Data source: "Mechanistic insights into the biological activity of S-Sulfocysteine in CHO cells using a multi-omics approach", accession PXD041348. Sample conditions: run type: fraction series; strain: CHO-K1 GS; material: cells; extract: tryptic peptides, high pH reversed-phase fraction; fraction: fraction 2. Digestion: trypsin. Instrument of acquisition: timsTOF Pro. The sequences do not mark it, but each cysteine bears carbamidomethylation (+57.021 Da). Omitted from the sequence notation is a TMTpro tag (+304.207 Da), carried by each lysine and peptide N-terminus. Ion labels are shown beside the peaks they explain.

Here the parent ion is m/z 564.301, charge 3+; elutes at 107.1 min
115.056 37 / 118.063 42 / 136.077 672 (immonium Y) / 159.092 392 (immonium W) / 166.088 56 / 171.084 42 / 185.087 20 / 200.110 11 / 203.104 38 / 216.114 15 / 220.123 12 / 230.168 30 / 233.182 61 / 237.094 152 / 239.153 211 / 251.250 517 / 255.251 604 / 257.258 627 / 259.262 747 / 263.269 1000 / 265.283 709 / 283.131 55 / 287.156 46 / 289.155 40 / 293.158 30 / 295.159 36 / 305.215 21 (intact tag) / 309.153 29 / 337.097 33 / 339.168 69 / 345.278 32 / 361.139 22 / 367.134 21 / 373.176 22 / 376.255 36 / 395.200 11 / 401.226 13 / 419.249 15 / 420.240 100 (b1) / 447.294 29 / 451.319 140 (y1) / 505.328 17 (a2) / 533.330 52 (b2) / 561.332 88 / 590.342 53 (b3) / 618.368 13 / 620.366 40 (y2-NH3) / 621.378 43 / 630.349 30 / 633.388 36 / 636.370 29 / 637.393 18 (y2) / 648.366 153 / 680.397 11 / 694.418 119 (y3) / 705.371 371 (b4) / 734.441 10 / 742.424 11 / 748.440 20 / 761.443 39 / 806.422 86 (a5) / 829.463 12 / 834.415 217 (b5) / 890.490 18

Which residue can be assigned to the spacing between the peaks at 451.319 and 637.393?
It works out to 186.074, which fits tryptophan (W) (residue mass 186.079).

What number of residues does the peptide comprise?
It has 9 residues.

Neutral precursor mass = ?
With 1.00728 as the proton mass, (m/z − 1.00728) × 3 = 1689.881 Da.

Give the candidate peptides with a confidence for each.
DLGDEYGWK
Confidence in the match: 99%

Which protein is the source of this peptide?
Transmembrane 9 superfamily member (I79_003397, G3GZU9), residues 416 to 424; it is shared, with other genes numbering 2.

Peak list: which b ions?
b1, b2, b3, b4 and b5.